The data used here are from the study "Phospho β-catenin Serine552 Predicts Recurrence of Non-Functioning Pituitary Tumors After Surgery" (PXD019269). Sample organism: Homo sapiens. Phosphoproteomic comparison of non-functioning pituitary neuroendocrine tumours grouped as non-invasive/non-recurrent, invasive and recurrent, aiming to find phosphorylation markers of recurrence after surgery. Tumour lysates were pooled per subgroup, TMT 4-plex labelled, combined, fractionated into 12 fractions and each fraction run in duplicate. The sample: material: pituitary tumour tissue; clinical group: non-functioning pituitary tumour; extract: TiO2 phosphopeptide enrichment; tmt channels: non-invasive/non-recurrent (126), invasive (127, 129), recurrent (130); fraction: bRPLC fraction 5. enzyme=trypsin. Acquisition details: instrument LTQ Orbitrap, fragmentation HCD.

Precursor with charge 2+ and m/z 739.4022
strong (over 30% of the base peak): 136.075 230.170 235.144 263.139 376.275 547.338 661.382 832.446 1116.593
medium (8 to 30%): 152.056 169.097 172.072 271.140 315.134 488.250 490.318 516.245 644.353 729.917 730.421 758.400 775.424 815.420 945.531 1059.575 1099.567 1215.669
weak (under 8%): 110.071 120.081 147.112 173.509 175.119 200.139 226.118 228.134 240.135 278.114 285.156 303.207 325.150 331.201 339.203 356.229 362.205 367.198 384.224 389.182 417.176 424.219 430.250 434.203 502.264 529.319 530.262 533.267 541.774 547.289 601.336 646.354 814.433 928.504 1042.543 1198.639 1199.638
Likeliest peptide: VYVGNLGNNGNK[TMT6plex] (almost certain, 99%)
Modified residues: a TMT 6/10/11-plex tag on K12; Formula: C61[13C]4H105N18[15N]O20; Monoisotopic mass: 1476.7888 Da; Cleavages seen: 10 of 11; Protein match: Serine/arginine-rich splicing factor 3 (SRSF3, P84103); Location: 12-23; Species: Homo sapiens; Measured neutral mass: 1476.790 Da
Fragment annotation: 376.275 is y1 +K[TMT6plex], 490.318 is y2 +N, 547.338 is y3 +G, 661.382 is y4 +N, 775.424 is y5 +N, 832.446 is y6 +G, 945.531 is y7 +L, 1059.575 is y8 +N, 1116.593 is y9 +G, 1215.669 is y10 +V, 263.139 is b2 +VY, 362.205 is b3 +V, 533.267 is b5 +GN, 646.354 is b6 +L, 644.353 is y4-NH3, 758.400 is y5-NH3, 815.420 is y6-NH3, 928.504 is y7-NH3, 1042.543 is y8-NH3, 1099.567 is y9-NH3, 1198.639 is y10-NH3, 516.245 is b5-NH3, 235.144 is a2, 172.072 is int(GN), 200.139 is int(NL-CO), 228.134 is int(NL), 271.140 is int(VGN), 285.156 is int(GNL), 384.224 is int(VGNL), 434.203 is int(YVGN), 136.075 is imm. Y, 230.170 is cleaved tag, 1199.638 is y10-NH3 13C